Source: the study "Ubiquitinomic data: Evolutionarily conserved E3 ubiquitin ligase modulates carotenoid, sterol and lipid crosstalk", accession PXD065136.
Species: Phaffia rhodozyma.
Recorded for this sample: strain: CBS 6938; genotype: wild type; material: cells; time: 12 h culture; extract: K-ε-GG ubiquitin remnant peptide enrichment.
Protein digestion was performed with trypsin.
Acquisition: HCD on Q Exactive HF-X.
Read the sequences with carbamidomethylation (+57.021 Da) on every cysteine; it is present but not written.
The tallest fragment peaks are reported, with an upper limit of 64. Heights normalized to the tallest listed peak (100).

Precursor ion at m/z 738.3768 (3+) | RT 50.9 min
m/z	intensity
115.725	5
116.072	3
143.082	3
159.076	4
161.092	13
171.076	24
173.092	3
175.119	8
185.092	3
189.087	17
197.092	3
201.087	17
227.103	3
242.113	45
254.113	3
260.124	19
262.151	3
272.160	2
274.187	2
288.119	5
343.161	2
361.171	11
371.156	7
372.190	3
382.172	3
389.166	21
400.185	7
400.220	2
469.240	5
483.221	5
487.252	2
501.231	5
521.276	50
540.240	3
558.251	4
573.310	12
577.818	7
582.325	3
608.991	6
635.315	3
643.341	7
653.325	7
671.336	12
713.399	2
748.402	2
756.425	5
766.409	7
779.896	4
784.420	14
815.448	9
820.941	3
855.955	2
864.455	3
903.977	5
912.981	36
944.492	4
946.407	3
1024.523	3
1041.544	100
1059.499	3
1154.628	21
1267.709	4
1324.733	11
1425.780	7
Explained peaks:
SA internal 159.076
a2 161.092
b2-H2O 171.076
AT internal 173.092
y1 175.119
PS internal 185.092
b2 189.087
AE internal 201.087
EP internal 227.103
b3-H2O 242.113
b3 260.124
TGL internal 272.160
y2 274.187
SAE internal 288.119
a4 361.171
b4-H2O 371.156
EK[+114.0429] internal 372.190
b4 389.166
PSSGA internal 400.185
PEK[+114.0429] internal 469.240
PSSGAT internal 501.231
y8 2+ 521.276
y5 573.310
y9 2+ 577.818
LPEK[+114.0429] internal 582.325
y12 2+ 713.399
y6 815.448
y15 2+ 820.941
y16 2+ 864.455
y17-H2O 2+ 903.977
y17 2+ 912.981
y7 944.492
b11 946.407
y8-NH3 1024.523
y8 1041.544
b12 1059.499
y9 1154.628
y10 1267.709
y11 1324.733
y12 1425.780
Rank 1: TSAEPSSGATGLLPEK[+114.0429]GNQVR, probability 99%
Elemental formula: C91H153N29O35 | Explained intensity: 82% | Cleavages seen: 15 of 20 | Source protein: Predicted UDP-galactose transporter (A0A0F7SRX5) | Species: Phaffia rhodozyma | Neutral mass: 2212.109 Da | Order taken from the database: T1-S2, S7-A9, G17-Q19